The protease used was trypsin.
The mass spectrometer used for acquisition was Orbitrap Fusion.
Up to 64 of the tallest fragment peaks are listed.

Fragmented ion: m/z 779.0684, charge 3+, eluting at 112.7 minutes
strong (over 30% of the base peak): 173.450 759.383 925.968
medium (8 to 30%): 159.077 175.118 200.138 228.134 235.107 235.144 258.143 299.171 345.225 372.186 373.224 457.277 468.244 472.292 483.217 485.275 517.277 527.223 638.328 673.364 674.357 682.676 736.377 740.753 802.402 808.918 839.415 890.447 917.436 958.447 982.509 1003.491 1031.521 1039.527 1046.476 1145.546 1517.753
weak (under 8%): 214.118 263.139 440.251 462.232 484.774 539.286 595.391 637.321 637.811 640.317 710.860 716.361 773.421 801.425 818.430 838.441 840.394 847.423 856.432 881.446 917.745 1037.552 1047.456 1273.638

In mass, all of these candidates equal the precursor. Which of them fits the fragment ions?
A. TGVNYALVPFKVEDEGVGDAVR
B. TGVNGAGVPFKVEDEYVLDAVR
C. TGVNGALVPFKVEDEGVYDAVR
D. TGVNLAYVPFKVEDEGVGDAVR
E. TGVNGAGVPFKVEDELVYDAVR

D, i.e. TGVNLAYVPFKVEDEGVGDAVR. Matched b and y ions: 21 for A, 8 for B, 8 for C, 24 for D and 8 for E.

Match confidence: 0.99
Matched peaks: 159.077 b2, 175.118 y1, 200.138 internal NL-28, 214.118 internal VN, 228.134 internal NL, 235.107 internal AY, 235.144 internal YV-28, 258.143 b3, 263.139 internal YV, 299.171 internal NLA, 345.225 y3, 372.186 b4, 373.224 internal PFK, 457.277 a5, 462.232 internal NLAY, 468.244 b5-17, 472.292 internal VPFK, 485.275 b5, 517.277 y5, 539.286 b6-17, 637.321 y12^2, 673.364 y7, 710.860 y13^2, 716.361 internal PFKVED, 759.383 y14^2, 801.425 b8-17, 802.402 y8, 808.918 y15^2, 818.430 b8, 881.446 y16-18^2, 890.447 y16^2, 917.436 y9, 925.968 y17^2, 982.509 y18^2, 1031.521 b20^2, 1039.527 y19^2, 1046.476 y10, 1145.546 y11, 1273.638 y12, 1517.753 y14